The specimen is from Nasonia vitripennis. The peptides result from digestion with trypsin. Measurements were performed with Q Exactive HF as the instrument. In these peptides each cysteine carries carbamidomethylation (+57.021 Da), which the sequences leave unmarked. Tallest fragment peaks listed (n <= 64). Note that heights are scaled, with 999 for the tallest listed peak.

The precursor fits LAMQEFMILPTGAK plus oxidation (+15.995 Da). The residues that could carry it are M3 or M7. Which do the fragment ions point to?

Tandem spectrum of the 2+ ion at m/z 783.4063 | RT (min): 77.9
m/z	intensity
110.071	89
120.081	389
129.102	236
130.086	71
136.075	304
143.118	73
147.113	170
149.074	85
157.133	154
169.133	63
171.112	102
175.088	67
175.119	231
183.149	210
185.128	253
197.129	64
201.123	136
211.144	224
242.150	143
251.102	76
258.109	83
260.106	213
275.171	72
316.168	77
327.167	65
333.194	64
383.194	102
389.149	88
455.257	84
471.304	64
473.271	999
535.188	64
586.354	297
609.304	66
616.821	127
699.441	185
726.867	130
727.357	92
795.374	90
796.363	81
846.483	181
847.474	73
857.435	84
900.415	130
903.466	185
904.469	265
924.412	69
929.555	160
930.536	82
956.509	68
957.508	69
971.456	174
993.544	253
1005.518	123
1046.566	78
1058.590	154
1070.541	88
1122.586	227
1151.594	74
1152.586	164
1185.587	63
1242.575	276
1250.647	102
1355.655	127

There is a fit between y8 at 846.483, y9 at 993.544 and y10 at 1122.586 and M7, and none between y8 at 846.483, y9 at 993.544 and y10 at 1122.586 and M3. The peptide is LAMQEFM[+15.9949]ILPTGAK; the site is M7.

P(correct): 99%
Peak annotations: 120.081 [imm. F] | 129.102 [y1-H2O] | 130.086 [y1-NH3] | 147.113 [y1] | 157.133 [a2] | 185.128 [b2] | 201.123 [y2-NH3] | 258.109 [int QE] | 260.106 [int MQ] | 275.171 [y3] | 316.168 [b3] | 327.167 [int PTGA] | 389.149 [int MQE] | 455.257 [y5-H2O] | 473.271 [y5] | 586.354 [y6] | 616.821 [y11-H2O 2+] | 699.441 [y7] | 726.867 [y13 2+] | 846.483 [y8] | 993.544 [y9] | 1058.590 [y10-CH4SO] | 1122.586 [y10] | 1250.647 [y11]
Probably co-isolated: LPIGDVATQYFADR [z=2] - 175.119 [y1] | 211.144 [b2] | 900.415 [y7] | 971.456 [y8] | 1242.575 [y11] | 1355.655 [y12]